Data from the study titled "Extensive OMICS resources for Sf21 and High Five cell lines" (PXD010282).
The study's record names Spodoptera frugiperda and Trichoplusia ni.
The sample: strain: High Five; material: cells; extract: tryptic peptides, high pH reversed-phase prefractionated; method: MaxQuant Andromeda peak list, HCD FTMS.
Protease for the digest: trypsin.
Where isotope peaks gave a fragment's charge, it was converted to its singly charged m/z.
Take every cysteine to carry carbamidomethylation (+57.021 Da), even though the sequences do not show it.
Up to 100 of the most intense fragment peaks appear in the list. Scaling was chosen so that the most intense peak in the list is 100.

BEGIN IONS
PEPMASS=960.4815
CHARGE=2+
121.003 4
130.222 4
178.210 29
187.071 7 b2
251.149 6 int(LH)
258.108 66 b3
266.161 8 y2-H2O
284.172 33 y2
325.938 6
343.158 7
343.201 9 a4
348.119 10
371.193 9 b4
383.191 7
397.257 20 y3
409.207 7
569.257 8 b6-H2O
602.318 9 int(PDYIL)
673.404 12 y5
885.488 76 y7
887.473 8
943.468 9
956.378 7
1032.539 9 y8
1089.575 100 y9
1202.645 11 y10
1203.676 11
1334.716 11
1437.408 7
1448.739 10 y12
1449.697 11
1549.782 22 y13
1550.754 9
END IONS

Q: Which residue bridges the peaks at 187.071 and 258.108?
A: The spacing of 71.037 matches alanine (A), whose residue mass is 71.037.

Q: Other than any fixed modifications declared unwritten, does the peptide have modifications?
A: No, there is none to report.

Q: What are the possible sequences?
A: ADAITDMIGFPDYILHK (0.99)